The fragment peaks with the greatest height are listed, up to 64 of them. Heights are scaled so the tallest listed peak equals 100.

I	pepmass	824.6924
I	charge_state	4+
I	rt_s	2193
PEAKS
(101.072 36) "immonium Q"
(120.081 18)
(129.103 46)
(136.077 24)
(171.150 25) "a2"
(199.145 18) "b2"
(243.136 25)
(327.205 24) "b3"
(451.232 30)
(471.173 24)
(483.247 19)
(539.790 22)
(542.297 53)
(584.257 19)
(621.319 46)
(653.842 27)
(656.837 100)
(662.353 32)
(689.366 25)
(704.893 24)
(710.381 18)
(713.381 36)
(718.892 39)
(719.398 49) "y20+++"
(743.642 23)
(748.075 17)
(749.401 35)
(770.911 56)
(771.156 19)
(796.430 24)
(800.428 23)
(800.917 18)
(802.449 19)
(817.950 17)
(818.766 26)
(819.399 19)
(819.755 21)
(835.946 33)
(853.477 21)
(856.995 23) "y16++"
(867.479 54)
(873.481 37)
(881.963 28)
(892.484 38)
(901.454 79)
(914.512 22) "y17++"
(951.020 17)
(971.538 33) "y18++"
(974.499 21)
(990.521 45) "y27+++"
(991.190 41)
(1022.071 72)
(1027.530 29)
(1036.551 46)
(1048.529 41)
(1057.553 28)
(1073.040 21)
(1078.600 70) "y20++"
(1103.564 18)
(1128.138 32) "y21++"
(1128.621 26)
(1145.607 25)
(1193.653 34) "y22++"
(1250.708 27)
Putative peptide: VVQPEDELMVITNDGLITRQEVAGISKQGR
How sure: 0.90
Molecular formula: C140H239N41O48S
Calculated monoisotopic mass: 3294.7242 Da
Precursor mass error: +4.9 ppm
Explained intensity: 20%
Cleavages seen: 8 of 29
From protein: DNA gyrase subunit A (gyrA, A0A8S0Y1R4)
Species: Acididesulfobacillus acetoxydans
Neutral mass: 3294.740 Da
Order not fixed by the main ion series: P4-L8, I11-T12, G15-R30
Probably co-isolated: MVKDVHRDLQTIYALFPSGPGK [z=3] - y6 (542.297); y7 (689.366); y8 (802.449); y10 (1036.551)

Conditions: In terms of species, the sample is from Acididesulfobacillus acetoxydans. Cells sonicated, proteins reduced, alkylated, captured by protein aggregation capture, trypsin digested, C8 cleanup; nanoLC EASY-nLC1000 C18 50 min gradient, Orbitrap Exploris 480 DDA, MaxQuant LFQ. Sample conditions: strain: DSM 29876; material: cells; medium: anoxic basal medium with glycerol and yeast extract; time: mid-exponential phase; treatment: sulfate as electron acceptor (20 mM sulfate). Digested with trypsin. Acquisition details: instrument Orbitrap Exploris 480, fragmentation HCD.